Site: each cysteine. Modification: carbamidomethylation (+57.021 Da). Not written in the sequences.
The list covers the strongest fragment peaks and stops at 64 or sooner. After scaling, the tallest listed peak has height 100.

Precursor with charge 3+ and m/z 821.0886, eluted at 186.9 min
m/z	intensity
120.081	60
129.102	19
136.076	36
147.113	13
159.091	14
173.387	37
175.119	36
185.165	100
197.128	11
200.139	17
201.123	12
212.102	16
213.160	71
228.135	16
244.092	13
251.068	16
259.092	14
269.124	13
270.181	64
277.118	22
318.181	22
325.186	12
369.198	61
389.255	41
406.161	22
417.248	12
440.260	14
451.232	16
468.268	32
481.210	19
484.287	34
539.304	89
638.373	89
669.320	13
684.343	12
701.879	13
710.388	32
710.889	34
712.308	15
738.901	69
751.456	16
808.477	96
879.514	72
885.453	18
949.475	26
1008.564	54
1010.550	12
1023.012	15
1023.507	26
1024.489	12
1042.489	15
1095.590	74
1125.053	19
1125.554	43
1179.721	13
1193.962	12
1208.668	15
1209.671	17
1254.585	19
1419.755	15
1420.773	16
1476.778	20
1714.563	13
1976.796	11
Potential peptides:
1. VLGFFEEYGPNLSEAGIVAVGHR	0.99
Chemical formula: C113H169N29O33 | Calculated mass: 2460.2438 Da | Intensity explained: 83% | Bond coverage: 17 of 22 | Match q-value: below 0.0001 | Order taken from the database: V1-L2, E6-Y8, P10-N11, G21-H22
Fragment assignments:
185.165: a2
808.477: y8
638.373: y6
539.304: y5
1095.590: y11
879.514: y9
213.160: b2
738.901: y15²⁺
270.181: b3
369.198: y3
120.081: F immonium
1008.564: y10
1125.554: y21²⁺ 13C
389.255: a4
175.119: y1
136.076: Y immonium
710.889: y14²⁺ 13C
710.388: y14²⁺
468.268: y4
1023.507: y19²⁺ 13C
949.475: y18²⁺
318.181: int(LGF)
406.161: int(FEE)
277.118: int(FE)
1476.778: y15
1125.053: y21²⁺
481.210: int(GFFE)
200.139: int(NL-CO)
1209.671: y12 13C
751.456: y7
212.102: int(PN)
228.135: int(NL)
1419.755: y14
1208.668: y12
1042.489: b9
1023.012: y19²⁺
259.092: int(EE)
440.260: y9²⁺
269.124: int(GPN)
701.879: y14-NH3²⁺
325.186: int(PNL)
417.248: b4
1024.489: b9-H2O
201.123: int(LS)

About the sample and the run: Experimental condition: organism: human gut microbiota; material: fecal microbes (stool). The protein sample was treated with trypsin for digestion. MS/MS on Orbitrap Fusion, fragmentation by HCD.